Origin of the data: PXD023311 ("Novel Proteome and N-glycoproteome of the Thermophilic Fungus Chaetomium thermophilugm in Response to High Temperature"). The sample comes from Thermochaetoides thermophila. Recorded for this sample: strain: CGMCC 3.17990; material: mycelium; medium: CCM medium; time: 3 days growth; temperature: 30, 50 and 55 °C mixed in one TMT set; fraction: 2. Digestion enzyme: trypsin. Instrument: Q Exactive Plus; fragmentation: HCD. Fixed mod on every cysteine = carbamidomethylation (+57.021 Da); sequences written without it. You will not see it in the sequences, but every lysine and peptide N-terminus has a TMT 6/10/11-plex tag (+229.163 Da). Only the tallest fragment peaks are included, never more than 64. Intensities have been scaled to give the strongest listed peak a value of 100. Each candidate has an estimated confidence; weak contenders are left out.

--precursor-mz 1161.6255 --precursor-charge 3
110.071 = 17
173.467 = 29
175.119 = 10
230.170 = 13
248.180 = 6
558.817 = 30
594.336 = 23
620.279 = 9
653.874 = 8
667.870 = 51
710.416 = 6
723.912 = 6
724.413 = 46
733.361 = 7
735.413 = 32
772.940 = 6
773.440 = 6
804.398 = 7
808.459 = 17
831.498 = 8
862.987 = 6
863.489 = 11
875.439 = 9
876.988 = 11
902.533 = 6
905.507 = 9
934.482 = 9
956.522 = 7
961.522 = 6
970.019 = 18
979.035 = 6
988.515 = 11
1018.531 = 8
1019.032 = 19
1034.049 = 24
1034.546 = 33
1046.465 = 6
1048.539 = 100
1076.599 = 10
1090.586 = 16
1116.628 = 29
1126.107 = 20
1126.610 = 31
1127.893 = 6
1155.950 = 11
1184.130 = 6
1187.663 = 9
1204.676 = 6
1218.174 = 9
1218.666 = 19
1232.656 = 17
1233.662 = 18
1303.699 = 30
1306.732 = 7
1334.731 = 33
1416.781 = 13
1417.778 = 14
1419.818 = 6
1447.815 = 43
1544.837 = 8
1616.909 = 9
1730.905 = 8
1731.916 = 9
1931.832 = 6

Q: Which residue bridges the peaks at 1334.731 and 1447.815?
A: Subtraction gives 113.084, which matches the residue mass of leucine or isoleucine (L/I) (113.084).

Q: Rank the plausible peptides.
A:
- DKEAVDAFLPAHGEQLAAIPTDVNFVTR: near certain

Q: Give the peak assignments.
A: y9 (1048.539); b8++ (667.870); b9++ (724.413); b9 (1447.815); b8 (1334.731); b15++ iso1 (1034.546); y6 (735.413); b17++ iso1 (1126.610); y12 (1303.699); b6++ (558.817); b6 (1116.628); b15++ (1034.049); b7++ (594.336); b17++ (1126.107); b19++ iso1 (1218.666); y11 iso1 (1233.662); b14++ (970.019); immonium H (110.071); b11++ (808.459); y11 (1232.656); b16++ (1090.586); y13 iso1 (1417.778); y13 (1416.781); cleaved tag (230.170); precursor-NH3+++ (1155.950); b12++ (876.988); y1 (175.119); y16 iso1 (1731.916); y17++ (934.482); PAHGEQ internal (620.279); b19++ (1218.174); b7 (1187.663); b3 (831.498); y16 (1730.905); y19++ (1018.531); y14 (1544.837); a8 (1306.732); a9 (1419.818); b10++ iso1 (773.440); b4 (902.533); y22++ (1184.130); b10++ (772.940)

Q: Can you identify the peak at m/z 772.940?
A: m/z 772.940: b10++, the first 10 residues (DKEAVDAFLP), charge 2+.